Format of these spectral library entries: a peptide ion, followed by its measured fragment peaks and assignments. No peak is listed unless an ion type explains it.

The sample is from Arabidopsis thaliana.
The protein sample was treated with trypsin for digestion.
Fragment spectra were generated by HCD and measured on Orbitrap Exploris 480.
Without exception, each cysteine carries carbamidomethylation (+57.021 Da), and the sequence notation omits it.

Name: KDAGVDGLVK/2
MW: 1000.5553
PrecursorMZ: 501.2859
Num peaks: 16
129.103 100 y1-18
130.087 28 y1-17
147.113 43 y1
226.120 9 b2-18
227.104 9 b2-17
244.129 12 b2
246.184 16 y2
315.169 9 b3
416.289 26 y4
492.773 18 precursor-17(2+)
643.309 16 b7
687.406 13 y7
756.390 26 b8
758.450 27 y8
855.470 12 b9
873.467 48 y9
Est. probability: 99%

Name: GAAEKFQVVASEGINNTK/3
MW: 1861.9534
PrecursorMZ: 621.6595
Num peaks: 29
120.081 40 immonium F
129.066 18 b2
129.103 29 y1-18
143.119 9 internal VA-28
147.114 15 y1
159.077 9 internal AS
171.115 9 internal VA
189.088 25 internal SE-28
200.104 14 b3
201.089 8 internal AE
217.084 13 internal SE
362.208 18 y3
366.690 21 b7(2+)
416.223 17 b8(2+)
457.239 12 b5
459.226 12 y4-17
476.250 45 y4
586.311 13 b6-18
589.335 14 y5
604.312 14 b6
646.358 86 y6
732.371 79 b7
757.391 12 y7-18
775.393 37 y7
831.441 100 b8
862.434 53 y8
915.447 11 y9-18
933.472 81 y9
1032.530 17 y10
Est. probability: 99%